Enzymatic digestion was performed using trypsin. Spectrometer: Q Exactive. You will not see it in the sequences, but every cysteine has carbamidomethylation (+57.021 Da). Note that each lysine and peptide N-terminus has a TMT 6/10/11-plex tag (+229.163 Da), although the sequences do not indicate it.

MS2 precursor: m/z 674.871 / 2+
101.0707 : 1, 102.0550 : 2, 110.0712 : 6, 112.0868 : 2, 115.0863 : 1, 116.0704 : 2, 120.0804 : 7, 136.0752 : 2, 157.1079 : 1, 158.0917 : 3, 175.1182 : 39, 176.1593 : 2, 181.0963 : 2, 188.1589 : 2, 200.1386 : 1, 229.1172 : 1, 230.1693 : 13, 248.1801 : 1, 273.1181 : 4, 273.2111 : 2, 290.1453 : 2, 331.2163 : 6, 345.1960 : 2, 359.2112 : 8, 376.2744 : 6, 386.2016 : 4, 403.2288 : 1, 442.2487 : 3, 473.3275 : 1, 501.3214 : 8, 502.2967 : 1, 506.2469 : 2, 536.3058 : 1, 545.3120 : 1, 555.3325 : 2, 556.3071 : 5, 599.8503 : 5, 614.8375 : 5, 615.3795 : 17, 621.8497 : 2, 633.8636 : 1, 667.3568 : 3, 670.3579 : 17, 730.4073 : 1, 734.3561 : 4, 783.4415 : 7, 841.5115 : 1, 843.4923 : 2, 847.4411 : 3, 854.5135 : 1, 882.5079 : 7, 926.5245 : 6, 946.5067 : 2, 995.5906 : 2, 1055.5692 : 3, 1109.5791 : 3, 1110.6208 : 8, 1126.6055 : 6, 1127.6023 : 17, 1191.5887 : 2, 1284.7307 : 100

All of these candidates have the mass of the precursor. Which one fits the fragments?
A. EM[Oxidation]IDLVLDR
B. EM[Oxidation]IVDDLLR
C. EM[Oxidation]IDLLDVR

Candidate A, EM[Oxidation]IDLVLDR.

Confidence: very strong
Ions assigned:
102.0550  imm E
112.0868  imm R-NH3
157.1079  y_1-H2O
158.0917  y_1-NH3
175.1182  y_1
230.1693  cleaved tag
273.1181  y_2-NH3
290.1453  y_2
331.2163  a_1
359.2112  b_1
386.2016  y_3-NH3
403.2288  y_3
442.2487  b_2-CH4SO
502.2967  y_4
506.2469  b_2
555.3325  b_3-CH4SO
615.3795  y_5
670.3579  b_4-CH4SO
730.4073  y_6
734.3561  b_4
783.4415  b_5-CH4SO
843.4923  y_7
847.4411  b_5
882.5079  b_6-CH4SO
926.5245  y_8-CH4SO
946.5067  b_6
995.5906  b_7-CH4SO
1110.6208  b_8-CH4SO